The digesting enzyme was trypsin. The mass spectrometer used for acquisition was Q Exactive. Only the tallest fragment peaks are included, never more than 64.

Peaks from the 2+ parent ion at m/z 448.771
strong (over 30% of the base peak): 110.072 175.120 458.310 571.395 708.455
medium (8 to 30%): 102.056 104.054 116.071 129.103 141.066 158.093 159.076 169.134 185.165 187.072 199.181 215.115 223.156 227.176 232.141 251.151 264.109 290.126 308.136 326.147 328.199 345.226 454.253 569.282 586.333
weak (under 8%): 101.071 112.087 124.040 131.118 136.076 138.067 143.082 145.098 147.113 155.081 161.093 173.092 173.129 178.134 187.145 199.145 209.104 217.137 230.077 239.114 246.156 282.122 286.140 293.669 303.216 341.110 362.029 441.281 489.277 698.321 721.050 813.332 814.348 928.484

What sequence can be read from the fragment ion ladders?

Precursor m/z 448.771 at 2+ works out to 895.527 Da neutral mass.

From the C-terminus, the y series, with water plus one proton (19.018) as its origin:
y1 175.120: +156.102 = R
y2 232.141: +57.021 = G
y3 345.226: +113.085 = L/I
y4 458.310: +113.084 = L/I
y5 571.395: +113.085 = L/I
y6 708.455: +137.060 = H
From the last y ion up to MH+: 188.08 = a mass that would fit G + M, or S + T

Reading, N- to C-terminus: {188.08}HLLLGR (unresolved stretches are given as masses). Mass does not tell L from I, so L stands for either.

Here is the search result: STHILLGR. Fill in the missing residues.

188.08: ST, 188.080 by calculation
Peptide mass: 895.524 Da (calculated).

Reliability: 99%
Peaks accounted for:
175.120 y1
232.141 y2
345.226 y3
458.310 y4
571.395 y5
708.455 y6
326.147 b3
158.093 y1-NH3
215.115 y2-NH3
328.199 y3-NH3
441.281 y4-NH3
308.136 b3-H2O
161.093 a2
199.181 int IL-CO
223.156 int HI-CO
227.176 int IL
239.114 int TH
251.151 int HI
110.072 immonium H
112.087 immonium R-NH3